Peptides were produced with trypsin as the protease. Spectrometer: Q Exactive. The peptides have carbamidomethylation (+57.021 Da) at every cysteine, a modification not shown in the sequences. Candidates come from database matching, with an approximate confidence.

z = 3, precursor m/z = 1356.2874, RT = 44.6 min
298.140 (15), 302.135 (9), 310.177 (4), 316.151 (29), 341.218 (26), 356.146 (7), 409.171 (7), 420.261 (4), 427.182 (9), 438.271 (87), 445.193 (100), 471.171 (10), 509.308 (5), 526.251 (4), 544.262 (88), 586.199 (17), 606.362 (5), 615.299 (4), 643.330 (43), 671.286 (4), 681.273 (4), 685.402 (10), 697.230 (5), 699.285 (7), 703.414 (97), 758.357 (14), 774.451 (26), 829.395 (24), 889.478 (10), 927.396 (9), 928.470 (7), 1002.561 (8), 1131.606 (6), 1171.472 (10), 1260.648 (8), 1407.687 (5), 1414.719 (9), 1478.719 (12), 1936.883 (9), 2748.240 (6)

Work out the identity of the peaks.
341.218 (y3 +PPK), 438.271 (y4 +P), 509.308 (y5 +A), 606.362 (y6 +P), 703.414 (y7 +P), 774.451 (y8 +A), 889.478 (y9 +D), 1002.561 (y10 +L), 1131.606 (y11 +E), 1260.648 (y12 +E), 1407.687 (y13 +M[+15.9949]), 1478.719 (y14 +A), 1936.883 (y18), 2748.240 (y25), 316.151 (b3 +[+42.0106]-TTA), 445.193 (b4 +E), 544.262 (b5 +V), 643.330 (b6 +V), 758.357 (b7 +D), 829.395 (b8 +A), 928.470 (b9 +V), 420.261 (y4-H2O), 1414.719 (y14-CH4SO), 298.140 (b3-H2O), 427.182 (b4-H2O), 526.251 (b5-H2O), 302.135 (TAE internal), 356.146 (EPE internal), 471.171 (PEED internal), 586.199 (PEEDD internal), 699.285 (PEEDDL internal)

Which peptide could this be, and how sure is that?
[+42.0106]-TTAEVVDAVDFEPEEDDLLDEDVAM[+15.9949]EELDAPPAPPPK, probability 99%

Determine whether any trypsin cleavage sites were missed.
The peptide contains none.

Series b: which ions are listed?
b3, b4, b5, b6, b7, b8 and b9.

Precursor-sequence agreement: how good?
With a calculated m/z of 1356.2839, the error comes to +2.5 ppm.

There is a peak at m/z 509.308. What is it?
m/z 509.308 is labelled y5, which refers to the last 5 residues (APPPK), charge 1+.